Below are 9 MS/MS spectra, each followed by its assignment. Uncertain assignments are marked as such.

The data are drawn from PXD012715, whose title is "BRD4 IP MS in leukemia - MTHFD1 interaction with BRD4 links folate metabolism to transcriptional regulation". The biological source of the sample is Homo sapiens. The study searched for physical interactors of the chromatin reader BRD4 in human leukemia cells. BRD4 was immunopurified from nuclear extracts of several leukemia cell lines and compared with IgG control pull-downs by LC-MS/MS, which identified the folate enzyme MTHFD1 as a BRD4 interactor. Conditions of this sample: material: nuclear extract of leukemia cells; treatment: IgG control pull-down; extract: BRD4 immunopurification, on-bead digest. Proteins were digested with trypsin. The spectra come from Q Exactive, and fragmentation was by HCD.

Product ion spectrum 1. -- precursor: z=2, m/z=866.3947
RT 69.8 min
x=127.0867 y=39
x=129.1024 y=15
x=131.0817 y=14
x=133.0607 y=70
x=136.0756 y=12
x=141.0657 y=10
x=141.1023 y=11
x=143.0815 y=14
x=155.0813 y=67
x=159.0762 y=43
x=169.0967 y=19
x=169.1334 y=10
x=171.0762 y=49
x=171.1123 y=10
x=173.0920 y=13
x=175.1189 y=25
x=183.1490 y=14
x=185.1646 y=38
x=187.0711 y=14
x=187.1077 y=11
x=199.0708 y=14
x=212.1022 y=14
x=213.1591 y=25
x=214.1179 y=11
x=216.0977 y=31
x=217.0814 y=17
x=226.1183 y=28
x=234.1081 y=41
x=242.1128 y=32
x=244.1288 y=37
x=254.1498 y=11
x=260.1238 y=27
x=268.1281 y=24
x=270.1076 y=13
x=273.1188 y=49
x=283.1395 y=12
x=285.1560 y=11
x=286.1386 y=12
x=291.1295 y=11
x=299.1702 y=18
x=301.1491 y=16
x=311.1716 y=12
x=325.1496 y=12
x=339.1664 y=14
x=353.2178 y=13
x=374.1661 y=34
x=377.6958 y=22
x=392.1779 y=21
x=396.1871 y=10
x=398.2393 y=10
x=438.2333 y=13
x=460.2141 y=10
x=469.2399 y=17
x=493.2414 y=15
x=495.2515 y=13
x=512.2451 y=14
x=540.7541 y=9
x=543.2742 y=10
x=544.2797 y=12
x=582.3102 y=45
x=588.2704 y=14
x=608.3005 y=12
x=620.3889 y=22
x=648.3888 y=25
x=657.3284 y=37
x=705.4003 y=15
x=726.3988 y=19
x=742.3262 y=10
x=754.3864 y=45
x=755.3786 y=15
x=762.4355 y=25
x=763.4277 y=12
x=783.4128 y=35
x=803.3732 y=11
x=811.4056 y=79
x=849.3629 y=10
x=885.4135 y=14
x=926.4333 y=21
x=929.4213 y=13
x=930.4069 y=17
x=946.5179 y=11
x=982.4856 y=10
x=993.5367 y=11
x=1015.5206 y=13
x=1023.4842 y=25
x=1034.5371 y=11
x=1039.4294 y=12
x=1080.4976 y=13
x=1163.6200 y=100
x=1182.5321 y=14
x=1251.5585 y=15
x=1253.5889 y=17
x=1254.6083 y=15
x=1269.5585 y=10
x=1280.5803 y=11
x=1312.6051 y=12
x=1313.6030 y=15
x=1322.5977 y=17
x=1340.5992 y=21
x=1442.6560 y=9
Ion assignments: y1+ +N at 133.0607; y2+ +T at 234.1081; y3+ +G at 291.1295; y4+ +T at 392.1779; b2+ +VL at 213.1591; b4+ +GQ at 398.2393; b6+ +LH at 648.3888; b7+ +G at 705.4003; b8+ +G at 762.4355; b10+ +PS at 946.5179; b12+ +SC[Methylthio] at 1182.5321; b13+ +S at 1269.5585; b14+ +A at 1340.5992; y2-H2O+ at 216.0977; y2-NH3+ at 217.0814; y3-H2O+ at 273.1188; y4-H2O+ at 374.1661; b11-H2O+ at 1015.5206; b13-H2O+ at 1251.5585; b14-H2O+ at 1322.5977; a2+ at 185.1646; a6+ at 620.3889; a14+ at 1312.6051; int. GGP at 212.1022; int. GPS at 242.1128; int. SAT at 260.1238; int. LGQ at 299.1702; a14+ 13C at 1313.6030
Peptide call: VLGQLHGGPSSC[Methylthio]SATGTN
Certainty: 99%

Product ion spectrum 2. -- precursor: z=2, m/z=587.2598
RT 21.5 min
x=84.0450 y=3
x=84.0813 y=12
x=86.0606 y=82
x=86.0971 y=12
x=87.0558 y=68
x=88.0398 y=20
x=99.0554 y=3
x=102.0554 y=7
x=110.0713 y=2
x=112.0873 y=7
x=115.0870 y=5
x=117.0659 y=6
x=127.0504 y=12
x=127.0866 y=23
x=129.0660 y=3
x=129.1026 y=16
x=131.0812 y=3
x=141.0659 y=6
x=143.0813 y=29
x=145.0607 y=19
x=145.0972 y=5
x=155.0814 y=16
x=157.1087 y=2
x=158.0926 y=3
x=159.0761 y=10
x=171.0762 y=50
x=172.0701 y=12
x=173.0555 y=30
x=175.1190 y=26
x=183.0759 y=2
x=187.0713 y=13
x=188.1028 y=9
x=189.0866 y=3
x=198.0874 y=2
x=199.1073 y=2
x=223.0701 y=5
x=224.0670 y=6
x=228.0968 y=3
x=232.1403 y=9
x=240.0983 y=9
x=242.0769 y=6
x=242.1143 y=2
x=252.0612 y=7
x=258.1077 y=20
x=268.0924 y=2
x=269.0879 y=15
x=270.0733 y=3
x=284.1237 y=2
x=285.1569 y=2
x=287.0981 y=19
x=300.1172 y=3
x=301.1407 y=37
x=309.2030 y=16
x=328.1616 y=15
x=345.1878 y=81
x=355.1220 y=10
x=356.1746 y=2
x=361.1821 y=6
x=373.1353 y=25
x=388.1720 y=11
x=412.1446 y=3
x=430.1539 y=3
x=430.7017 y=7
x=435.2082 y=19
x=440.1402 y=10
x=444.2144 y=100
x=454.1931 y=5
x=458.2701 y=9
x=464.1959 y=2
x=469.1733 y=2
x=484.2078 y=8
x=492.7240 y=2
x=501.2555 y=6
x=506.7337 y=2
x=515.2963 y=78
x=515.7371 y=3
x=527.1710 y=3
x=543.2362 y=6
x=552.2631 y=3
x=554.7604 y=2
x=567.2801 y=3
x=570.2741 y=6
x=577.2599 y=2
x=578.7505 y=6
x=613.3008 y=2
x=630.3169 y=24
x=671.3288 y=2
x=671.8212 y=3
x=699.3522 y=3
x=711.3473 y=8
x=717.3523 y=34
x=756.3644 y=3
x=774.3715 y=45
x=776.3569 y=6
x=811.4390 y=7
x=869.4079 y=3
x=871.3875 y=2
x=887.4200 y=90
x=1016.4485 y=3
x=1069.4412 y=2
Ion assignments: y1+ +R at 175.1190; y2+ +G at 232.1403; y3+ +P[Oxidation] at 345.1878; y4+ +L at 458.2701; y5+ +G at 515.2963; y6+ +D at 630.3169; y7+ +S at 717.3523; y8+ +G at 774.3715; y9+ +P[Oxidation] at 887.4200; y9++ at 444.2144; b2+ +DG at 173.0555; b3+ +N at 287.0981; y1-H2O+ at 157.1087; y1-NH3+ at 158.0926; y3-NH3+ at 328.1616; y8-H2O+ at 756.3644; y9-H2O+ at 869.4079; y9-H2O++ at 435.2082; y10-NH3++ at 492.7240; b3-H2O+ at 269.0879; b3-NH3+ at 270.0733; b5-NH3+ at 440.1402; b6-NH3+ at 527.1710; a1+ at 88.0398; a2+ at 145.0607; precursor-NH3++ at 578.7505; int. P[Oxidation]G-CO at 143.0813; int. P[Oxidation]G at 171.0762; int. GN at 172.0701; int. NP[Oxidation] at 228.0968; int. P[Oxidation]GS-H2O at 240.0983; int. P[Oxidation]GS at 258.1077; int. P[Oxidation]GSD at 373.1353; int. P[Oxidation]GSDG at 430.1539; int. P[Oxidation]GSDGL at 543.2362; L/I immonium at 86.0971; N immonium at 87.0558; R-NH3 immonium at 112.0873
Peptide call: DGNP[Oxidation]GSDGLP[Oxidation]GR
Certainty: 90%

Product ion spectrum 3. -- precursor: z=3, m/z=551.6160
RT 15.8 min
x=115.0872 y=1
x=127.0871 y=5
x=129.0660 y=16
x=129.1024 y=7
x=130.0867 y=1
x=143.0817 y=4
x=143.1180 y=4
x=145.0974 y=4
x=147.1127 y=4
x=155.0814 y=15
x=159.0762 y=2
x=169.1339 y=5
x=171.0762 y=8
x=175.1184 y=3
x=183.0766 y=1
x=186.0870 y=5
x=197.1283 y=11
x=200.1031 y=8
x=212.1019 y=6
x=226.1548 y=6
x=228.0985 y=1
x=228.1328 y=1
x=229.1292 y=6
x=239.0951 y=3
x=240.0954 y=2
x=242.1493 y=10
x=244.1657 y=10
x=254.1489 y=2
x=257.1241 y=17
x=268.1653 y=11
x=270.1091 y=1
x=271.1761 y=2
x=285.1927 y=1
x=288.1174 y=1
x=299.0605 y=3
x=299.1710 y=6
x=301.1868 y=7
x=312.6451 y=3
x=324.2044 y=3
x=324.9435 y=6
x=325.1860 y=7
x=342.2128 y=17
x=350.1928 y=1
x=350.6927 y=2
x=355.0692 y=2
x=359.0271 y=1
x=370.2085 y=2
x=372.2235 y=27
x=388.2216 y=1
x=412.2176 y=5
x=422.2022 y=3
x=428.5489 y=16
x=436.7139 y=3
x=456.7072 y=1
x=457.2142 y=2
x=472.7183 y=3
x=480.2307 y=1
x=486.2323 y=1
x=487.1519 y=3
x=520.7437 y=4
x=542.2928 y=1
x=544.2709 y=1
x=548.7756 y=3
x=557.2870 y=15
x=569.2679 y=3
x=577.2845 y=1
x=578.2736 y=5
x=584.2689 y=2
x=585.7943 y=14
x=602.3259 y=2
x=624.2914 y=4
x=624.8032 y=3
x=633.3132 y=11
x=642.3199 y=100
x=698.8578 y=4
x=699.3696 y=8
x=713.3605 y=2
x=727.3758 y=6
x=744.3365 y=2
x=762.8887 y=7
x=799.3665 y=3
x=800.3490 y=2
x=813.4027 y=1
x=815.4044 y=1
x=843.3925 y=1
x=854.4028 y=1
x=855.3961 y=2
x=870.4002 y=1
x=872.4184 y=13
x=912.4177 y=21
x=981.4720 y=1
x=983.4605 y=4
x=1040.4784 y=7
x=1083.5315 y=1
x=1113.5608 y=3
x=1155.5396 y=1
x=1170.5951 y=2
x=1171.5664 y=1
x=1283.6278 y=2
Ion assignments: y1+ +K at 147.1127; y2+ +P at 244.1657; y3+ +G at 301.1868; y4+ +A at 372.2235; y6+ +GD at 544.2709; y7++ +R at 350.6927; y8+ +D at 815.4044; y9+ +G at 872.4184; y9++ at 436.7139; y11+ +P[Oxidation]K at 1113.5608; y11++ at 557.2870; y12+ +G at 1170.5951; y12++ at 585.7943; y13+ +P[Oxidation] at 1283.6278; y13++ at 642.3199; y14++ +L at 698.8578; y15++ +G at 727.3758; y16++ +A at 762.8887; b2+ +GA at 129.0660; b3+ +A at 200.1031; b4+ +G at 257.1241; b5+ +L at 370.2085; y1-H2O+ at 129.1024; y1-NH3+ at 130.0867; y2-H2O+ at 226.1548; y9-H2O+ at 854.4028; y9-NH3+ at 855.3961; y11-NH3++ at 548.7756; y12-NH3++ at 577.2845; y13-H2O++ at 633.3132; a4+ at 229.1292; a5+ at 342.2128; int. AA-CO at 115.0872; int. GP-CO at 127.0871; int. AA at 143.0817; int. GP at 155.0814; int. P[Oxidation]G at 171.0762; int. P[Oxidation]K at 242.1493; int. GP[Oxidation]K at 299.1710; int. P[Oxidation]GP[Oxidation]K at 412.2176; int. P[Oxidation]GP[Oxidation]KGD at 584.2689
Peptide call: GAAGLP[Oxidation]GP[Oxidation]KGDRGDAGPK
Certainty: 75%
Runners-up: none of these (confidence 25%)

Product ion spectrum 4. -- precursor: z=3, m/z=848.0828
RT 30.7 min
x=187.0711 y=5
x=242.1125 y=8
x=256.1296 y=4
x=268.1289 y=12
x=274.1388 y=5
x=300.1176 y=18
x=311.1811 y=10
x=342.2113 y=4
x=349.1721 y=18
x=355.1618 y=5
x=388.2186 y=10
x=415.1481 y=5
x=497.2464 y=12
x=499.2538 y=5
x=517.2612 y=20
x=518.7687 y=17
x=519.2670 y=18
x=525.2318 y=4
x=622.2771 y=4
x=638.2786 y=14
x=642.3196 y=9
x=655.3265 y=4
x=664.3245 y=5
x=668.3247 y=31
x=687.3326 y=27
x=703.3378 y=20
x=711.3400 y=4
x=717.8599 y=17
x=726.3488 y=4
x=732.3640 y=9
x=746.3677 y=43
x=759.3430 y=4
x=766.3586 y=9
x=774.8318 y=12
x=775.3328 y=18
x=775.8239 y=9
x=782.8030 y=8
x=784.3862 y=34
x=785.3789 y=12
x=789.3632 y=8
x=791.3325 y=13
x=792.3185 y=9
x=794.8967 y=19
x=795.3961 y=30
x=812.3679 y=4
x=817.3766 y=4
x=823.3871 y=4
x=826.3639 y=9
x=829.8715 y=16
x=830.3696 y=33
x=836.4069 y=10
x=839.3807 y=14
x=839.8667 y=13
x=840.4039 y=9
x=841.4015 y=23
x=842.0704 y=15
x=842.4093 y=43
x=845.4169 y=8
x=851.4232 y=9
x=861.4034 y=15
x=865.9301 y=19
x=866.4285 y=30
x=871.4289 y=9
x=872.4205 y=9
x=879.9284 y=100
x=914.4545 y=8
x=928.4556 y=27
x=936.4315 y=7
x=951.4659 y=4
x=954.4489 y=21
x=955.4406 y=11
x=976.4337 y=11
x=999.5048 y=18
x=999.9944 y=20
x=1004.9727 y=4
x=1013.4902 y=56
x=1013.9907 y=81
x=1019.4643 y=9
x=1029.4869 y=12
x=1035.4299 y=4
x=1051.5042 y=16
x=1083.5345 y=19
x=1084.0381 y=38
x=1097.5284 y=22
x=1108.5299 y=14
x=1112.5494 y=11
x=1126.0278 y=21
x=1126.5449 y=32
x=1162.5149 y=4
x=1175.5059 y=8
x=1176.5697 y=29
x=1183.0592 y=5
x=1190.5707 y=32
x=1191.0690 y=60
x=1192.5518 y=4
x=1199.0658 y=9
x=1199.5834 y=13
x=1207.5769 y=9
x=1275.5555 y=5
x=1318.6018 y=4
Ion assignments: no ion series assigned
Peptide call: no reliable match

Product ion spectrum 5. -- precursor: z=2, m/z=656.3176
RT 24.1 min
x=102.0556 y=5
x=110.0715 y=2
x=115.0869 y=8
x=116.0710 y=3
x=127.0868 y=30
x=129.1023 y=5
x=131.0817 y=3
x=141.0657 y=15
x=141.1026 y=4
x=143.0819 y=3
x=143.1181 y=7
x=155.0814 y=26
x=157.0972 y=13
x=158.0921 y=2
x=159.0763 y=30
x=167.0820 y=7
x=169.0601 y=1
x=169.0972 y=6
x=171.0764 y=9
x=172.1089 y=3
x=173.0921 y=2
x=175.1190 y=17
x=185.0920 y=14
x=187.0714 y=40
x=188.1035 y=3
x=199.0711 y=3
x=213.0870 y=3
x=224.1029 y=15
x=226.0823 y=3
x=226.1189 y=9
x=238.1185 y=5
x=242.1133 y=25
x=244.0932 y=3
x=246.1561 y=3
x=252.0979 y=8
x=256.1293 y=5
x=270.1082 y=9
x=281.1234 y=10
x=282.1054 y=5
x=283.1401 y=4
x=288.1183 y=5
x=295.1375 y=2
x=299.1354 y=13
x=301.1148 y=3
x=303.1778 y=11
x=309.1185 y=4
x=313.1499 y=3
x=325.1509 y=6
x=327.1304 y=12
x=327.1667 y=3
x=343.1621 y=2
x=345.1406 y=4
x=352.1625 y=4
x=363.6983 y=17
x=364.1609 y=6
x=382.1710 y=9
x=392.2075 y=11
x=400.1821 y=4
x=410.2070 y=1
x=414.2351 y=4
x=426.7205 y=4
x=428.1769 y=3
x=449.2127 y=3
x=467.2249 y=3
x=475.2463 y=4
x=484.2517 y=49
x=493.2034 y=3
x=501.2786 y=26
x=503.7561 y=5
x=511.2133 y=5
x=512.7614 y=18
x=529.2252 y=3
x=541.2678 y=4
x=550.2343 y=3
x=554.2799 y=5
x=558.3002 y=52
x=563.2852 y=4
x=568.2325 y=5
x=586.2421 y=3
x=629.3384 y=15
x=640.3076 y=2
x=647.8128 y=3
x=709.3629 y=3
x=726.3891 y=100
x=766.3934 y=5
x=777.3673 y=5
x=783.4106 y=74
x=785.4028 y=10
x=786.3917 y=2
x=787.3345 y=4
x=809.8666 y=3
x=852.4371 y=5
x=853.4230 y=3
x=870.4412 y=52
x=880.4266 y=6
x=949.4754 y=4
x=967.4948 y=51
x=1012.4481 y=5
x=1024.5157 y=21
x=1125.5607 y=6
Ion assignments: no ion series assigned
Peptide call: no confident match

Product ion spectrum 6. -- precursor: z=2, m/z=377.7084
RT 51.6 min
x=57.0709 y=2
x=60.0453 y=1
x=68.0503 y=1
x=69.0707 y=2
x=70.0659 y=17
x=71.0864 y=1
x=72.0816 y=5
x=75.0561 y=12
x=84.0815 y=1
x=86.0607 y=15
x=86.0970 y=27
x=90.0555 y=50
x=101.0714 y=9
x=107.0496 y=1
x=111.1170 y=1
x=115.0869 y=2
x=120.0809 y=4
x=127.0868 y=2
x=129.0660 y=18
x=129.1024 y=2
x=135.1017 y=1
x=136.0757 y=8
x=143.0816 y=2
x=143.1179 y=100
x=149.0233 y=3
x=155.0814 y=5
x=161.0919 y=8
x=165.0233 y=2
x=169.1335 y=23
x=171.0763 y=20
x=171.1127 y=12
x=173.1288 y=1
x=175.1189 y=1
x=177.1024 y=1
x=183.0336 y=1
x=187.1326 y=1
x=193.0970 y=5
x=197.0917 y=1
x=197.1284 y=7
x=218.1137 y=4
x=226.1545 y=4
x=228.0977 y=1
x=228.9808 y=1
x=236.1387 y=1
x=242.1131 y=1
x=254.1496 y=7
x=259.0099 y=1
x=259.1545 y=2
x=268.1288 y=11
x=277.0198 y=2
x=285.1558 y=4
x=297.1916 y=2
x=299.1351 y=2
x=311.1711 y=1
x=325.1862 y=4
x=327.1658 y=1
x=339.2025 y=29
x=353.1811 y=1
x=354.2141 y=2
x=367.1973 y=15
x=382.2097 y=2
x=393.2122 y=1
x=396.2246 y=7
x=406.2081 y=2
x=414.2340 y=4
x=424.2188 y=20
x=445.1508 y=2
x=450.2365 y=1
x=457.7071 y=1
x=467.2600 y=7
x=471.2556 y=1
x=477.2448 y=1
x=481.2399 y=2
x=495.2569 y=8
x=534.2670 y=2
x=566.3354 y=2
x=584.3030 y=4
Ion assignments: no ion series assigned
Peptide call: unassigned

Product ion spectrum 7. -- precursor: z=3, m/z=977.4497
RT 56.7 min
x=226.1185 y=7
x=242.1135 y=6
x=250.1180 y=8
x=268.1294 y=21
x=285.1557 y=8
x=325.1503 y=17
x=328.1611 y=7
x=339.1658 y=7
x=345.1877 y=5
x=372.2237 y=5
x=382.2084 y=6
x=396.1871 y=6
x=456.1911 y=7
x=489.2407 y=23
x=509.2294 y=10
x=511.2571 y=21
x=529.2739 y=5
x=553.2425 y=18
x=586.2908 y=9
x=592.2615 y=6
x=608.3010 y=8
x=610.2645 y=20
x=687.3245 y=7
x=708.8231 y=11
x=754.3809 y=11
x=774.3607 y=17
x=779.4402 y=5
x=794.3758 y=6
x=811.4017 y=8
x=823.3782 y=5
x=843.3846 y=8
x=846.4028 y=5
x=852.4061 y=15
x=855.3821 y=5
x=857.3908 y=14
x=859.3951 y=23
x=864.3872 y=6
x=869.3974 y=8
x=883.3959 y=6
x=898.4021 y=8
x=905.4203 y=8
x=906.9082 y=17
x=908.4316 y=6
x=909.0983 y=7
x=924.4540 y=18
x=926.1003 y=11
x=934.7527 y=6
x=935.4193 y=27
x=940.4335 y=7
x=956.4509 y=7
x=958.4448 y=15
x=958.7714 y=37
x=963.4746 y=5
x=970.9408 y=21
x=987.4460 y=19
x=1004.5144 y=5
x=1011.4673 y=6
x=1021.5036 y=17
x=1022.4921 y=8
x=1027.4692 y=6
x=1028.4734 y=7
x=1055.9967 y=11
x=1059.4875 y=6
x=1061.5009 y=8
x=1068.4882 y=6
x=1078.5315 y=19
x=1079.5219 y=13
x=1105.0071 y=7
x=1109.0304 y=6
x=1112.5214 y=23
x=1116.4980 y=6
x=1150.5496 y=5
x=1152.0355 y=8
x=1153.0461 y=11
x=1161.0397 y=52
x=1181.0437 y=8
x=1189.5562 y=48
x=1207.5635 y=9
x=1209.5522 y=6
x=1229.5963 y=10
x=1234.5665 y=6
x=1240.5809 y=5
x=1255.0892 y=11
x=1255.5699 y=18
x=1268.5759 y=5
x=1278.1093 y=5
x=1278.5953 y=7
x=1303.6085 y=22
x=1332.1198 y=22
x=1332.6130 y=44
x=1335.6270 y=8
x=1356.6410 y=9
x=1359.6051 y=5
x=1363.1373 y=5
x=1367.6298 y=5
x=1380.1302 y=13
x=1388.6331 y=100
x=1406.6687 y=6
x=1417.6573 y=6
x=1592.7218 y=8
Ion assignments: y3+ +P[Oxidation]GR at 345.1877; y5+ +GS at 489.2407; y9+ at 859.3951; y11+ +GA at 987.4460; y12+ +E at 1116.4980; y15++ +SGR at 708.8231; y19++ at 906.9082; y20++ +G at 935.4193; y21++ +A at 970.9408; y22++ +L at 1027.4692; y23++ +G at 1055.9967; y24++ +P[Oxidation] at 1112.5214; y25++ +P at 1161.0397; y26++ +G at 1189.5562; y27++ +M at 1255.0892; y28++ +P at 1303.6085; y29++ +G at 1332.1198; y30++ +P[Oxidation] at 1388.6331; y31+++ +P at 958.4448; b3+ +GPP[Oxidation] at 268.1294; b4+ +G at 325.1503; b6+ +PM at 553.2425; b7+ +G at 610.2645; b12+ at 1061.5009; y3-NH3+ at 328.1611; y13-NH3+ at 1255.5699; y19-NH3++ at 898.4021; y25-H2O++ at 1152.0355; y26-NH3++ at 1181.0437; y30-NH3++ at 1380.1302; b3-H2O+ at 250.1180; b7-H2O+ at 592.2615; b16-H2O+ at 1367.6298; int. AGP at 226.1185; int. GAP[Oxidation] at 242.1135; int. AGPP[Oxidation] at 339.1658; int. P[Oxidation]GPMG at 456.1911; y31+++ 13C at 958.7714; y29++ 13C at 1332.6130
Peptide call: GPP[Oxidation]GPMGPP[Oxidation]GLAGPP[Oxidation]GESGREGAP[Oxidation]GAEGSP[Oxidation]GR
Certainty: 70%
Runners-up: none of these (confidence 30%)

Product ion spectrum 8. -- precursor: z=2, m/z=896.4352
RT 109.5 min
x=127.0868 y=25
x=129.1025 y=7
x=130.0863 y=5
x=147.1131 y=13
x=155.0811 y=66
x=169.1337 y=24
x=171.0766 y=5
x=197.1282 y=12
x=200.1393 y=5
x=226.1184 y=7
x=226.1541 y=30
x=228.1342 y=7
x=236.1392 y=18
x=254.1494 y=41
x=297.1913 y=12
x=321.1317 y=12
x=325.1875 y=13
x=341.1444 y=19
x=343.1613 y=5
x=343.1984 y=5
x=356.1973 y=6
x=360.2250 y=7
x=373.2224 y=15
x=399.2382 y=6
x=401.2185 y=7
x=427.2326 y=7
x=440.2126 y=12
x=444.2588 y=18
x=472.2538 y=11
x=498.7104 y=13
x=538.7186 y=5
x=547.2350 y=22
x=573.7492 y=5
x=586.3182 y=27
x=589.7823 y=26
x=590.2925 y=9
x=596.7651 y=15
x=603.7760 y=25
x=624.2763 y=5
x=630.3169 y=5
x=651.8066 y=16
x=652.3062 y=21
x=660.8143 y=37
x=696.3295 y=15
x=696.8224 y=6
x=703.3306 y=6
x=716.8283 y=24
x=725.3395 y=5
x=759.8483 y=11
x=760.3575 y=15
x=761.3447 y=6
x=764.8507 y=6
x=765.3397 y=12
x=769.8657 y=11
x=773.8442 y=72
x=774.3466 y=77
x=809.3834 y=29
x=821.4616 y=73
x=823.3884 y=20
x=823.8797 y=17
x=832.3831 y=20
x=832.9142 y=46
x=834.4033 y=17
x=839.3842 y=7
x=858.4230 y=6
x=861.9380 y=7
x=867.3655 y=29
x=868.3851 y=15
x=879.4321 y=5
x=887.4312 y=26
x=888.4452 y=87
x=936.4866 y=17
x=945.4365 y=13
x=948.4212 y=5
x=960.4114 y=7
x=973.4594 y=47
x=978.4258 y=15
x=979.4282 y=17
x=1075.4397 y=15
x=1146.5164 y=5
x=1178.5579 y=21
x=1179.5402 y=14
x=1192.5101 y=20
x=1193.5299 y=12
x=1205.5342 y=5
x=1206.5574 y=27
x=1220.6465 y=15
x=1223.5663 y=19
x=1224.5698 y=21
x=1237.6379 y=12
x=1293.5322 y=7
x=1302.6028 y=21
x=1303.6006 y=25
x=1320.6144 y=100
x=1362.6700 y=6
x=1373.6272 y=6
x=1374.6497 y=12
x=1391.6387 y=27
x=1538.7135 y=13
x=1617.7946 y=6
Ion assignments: y1+ +K at 147.1131; y3+ +NV at 360.2250; y5+ +PE at 586.3182; y10+ at 1223.5663; y11+ +P at 1320.6144; y11++ at 660.8143; y12+ +A at 1391.6387; y12++ at 696.3295; y13+ +F at 1538.7135; y13++ at 769.8657; b2+ +GP at 155.0811; b3+ +V at 254.1494; b4+ +F at 401.2185; b5+ +A at 472.2538; b11+ at 1206.5574; b12+ +P at 1303.6006; y1-H2O+ at 129.1025; y1-NH3+ at 130.0863; y3-NH3+ at 343.1984; y8-H2O+ at 945.4365; y10-H2O+ at 1205.5342; y10-NH3++ at 603.7760; y11-H2O+ at 1302.6028; y11-H2O++ at 651.8066; y11-NH3++ at 652.3062; y12-H2O+ at 1373.6272; y13-NH3++ at 761.3447; b3-H2O+ at 236.1392; b10-H2O+ at 1075.4397; a2+ at 127.0868; a3+ at 226.1541; a4+ at 373.2224; a5+ at 444.2588; a11+ at 1178.5579; precursor-H2O++ at 887.4312; int. PEN at 341.1444; int. ENV at 343.1613; int. PENV at 440.2126; y10+ 13C at 1224.5698
Peptide call: GPVFAPPYEPLPENVK plus a calcium ion in place of two protons (+37.947 Da), site not determined
Certainty: 90%

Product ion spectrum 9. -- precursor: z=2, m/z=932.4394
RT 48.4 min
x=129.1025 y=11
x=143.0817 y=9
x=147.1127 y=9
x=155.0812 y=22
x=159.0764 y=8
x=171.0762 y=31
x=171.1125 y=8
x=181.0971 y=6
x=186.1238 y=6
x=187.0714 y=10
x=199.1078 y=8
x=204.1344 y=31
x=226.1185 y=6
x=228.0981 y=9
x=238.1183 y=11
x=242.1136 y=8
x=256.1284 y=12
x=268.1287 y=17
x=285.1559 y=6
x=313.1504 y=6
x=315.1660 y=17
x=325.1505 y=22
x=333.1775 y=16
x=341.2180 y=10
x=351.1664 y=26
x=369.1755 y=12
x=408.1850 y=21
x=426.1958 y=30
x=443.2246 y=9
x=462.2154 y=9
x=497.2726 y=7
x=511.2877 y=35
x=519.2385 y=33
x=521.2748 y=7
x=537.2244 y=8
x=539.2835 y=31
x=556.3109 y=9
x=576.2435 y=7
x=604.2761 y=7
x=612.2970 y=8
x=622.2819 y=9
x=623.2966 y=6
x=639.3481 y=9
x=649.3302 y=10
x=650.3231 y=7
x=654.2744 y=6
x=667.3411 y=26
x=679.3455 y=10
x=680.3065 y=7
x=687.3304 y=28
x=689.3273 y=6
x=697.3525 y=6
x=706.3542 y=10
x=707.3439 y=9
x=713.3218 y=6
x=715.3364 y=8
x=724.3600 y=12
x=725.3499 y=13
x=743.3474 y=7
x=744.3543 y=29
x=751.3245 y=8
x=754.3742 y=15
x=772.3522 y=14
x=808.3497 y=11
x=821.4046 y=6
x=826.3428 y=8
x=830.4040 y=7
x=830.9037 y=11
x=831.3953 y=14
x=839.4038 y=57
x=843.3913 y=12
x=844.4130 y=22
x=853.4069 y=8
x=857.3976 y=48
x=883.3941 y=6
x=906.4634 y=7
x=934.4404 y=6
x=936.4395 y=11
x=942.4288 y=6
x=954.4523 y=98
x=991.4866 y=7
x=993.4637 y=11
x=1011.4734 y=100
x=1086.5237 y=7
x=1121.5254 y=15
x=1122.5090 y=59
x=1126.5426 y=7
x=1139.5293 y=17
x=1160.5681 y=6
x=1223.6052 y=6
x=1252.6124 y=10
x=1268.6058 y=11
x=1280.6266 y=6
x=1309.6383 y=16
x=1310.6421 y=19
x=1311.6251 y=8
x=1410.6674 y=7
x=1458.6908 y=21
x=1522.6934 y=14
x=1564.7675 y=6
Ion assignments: y1+ +K at 147.1127; y2+ +G at 204.1344; y3+ +E at 333.1775; y4+ +E at 462.2154; y5+ +G at 519.2385; y7+ +PA at 687.3304; y8+ +G at 744.3543; y9+ +P[Oxidation] at 857.3976; y10+ +P at 954.4523; y11+ +G at 1011.4734; y12+ +Q at 1139.5293; y16++ at 754.3742; y17+ +G at 1564.7675; y18++ +P[Oxidation] at 839.4038; b2+ +GE at 187.0714; b8+ at 725.3499; b9+ +Q at 853.4069; y1-H2O+ at 129.1025; y2-H2O+ at 186.1238; y3-H2O+ at 315.1660; y10-H2O+ at 936.4395; y11-H2O+ at 993.4637; y12-H2O+ at 1121.5254; y12-NH3+ at 1122.5090; y15-NH3++ at 689.3273; y18-H2O++ at 830.4040; y18-NH3++ at 830.9037; b8-H2O+ at 707.3439; a2+ at 159.0764; a8+ at 697.3525; int. P[Oxidation]G-CO at 143.0817; int. GP at 155.0812; int. P[Oxidation]G at 171.0762; int. GPA at 226.1185; int. GPP[Oxidation] at 268.1287; int. GVQ at 285.1559; int. GPP[Oxidation]G at 325.1505; int. P[Oxidation]VGVQ at 497.2726; int. P[Oxidation]GP[Oxidation]VGV at 539.2835
Peptide call: GEP[Oxidation]GP[Oxidation]VGVQGPP[Oxidation]GPAGEEGK
Certainty: 70%
Runners-up: none of these (confidence 30%)